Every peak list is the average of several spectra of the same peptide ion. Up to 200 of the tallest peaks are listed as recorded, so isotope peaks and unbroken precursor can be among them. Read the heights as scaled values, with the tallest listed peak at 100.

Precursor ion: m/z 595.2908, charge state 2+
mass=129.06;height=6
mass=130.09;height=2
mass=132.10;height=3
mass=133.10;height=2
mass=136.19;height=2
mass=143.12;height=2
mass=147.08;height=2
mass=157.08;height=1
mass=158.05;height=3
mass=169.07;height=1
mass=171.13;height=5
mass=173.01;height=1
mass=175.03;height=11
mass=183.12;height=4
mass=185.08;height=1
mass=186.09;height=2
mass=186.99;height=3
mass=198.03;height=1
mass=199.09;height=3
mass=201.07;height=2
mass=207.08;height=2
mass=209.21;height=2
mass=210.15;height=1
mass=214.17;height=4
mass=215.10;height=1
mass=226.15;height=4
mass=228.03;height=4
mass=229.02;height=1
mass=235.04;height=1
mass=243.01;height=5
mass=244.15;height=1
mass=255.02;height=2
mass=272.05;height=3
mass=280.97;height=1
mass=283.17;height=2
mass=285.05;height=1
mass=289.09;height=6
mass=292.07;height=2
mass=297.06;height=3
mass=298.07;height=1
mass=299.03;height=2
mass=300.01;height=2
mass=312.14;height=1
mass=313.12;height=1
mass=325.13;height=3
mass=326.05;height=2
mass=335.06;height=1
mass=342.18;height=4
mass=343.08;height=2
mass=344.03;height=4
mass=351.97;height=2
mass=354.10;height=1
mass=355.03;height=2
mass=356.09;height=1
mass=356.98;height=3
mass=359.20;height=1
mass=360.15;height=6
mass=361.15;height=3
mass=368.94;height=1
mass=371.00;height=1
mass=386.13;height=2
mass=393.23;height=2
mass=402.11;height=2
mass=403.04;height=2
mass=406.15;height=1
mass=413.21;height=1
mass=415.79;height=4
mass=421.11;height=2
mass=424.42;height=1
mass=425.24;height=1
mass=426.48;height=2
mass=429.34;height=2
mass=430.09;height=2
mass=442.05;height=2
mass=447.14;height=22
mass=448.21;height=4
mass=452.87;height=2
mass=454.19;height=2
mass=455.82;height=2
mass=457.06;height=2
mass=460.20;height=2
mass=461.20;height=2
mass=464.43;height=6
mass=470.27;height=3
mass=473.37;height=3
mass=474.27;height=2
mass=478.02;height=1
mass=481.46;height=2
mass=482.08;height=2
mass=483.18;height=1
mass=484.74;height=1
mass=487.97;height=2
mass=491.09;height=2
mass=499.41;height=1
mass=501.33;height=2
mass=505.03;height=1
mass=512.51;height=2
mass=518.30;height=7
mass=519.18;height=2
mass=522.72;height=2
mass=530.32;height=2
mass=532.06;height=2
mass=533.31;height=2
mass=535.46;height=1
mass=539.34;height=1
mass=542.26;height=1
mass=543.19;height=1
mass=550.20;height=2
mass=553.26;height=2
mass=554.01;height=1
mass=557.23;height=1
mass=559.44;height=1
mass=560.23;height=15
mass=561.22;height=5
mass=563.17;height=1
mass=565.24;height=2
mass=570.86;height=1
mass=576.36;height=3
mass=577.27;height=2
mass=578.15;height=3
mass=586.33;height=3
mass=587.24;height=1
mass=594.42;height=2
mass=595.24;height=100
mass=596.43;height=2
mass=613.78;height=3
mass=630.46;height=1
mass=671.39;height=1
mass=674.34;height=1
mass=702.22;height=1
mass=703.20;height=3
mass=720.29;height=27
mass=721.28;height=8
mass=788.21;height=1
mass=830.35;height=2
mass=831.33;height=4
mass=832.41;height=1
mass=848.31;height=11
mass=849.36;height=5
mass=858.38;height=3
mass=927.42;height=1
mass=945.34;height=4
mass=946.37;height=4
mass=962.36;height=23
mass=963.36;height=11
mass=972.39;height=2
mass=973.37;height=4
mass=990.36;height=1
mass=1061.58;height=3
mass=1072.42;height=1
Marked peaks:
175.03,y1
289.09,y2
360.15,y3
447.14,y4
560.23,y5
720.29,y6
848.31,y7
962.36,y8
1061.58,y9
129.06,b2
228.03,b3
342.18,b4
470.27,b5
157.08,y1-H2O
158.05,y1-NH3
272.05,y2-NH3
430.09,y4-NH3
542.26,y5-H2O
702.22,y6-H2O
703.20,y6-NH3
831.33,y7-NH3
945.34,y8-NH3
325.13,b4-NH3
586.33,prec-H2O++
448.21,y4 13C
561.22,y5 13C
721.28,y6 13C
832.41,y7-NH3 13C
849.36,y7 13C
963.36,y8 13C
Potential peptides: {"GAVNQC(+57.02)LSANR": "99%"}
Modifications: carbamidomethylation on C6 | Formula: C46H80N18O17S | Theoretical neutral mass: 1188.5670 Da | Share of listed intensity explained: 37% | Cleavages seen: 9 of 10 | Stretches of unproven order: G1-A2

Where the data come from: The sample was prepared from Zea mays. The peptide ions were fragmented by HCD. Fragments were measured at unit resolution, so match them within 0.5 m/z.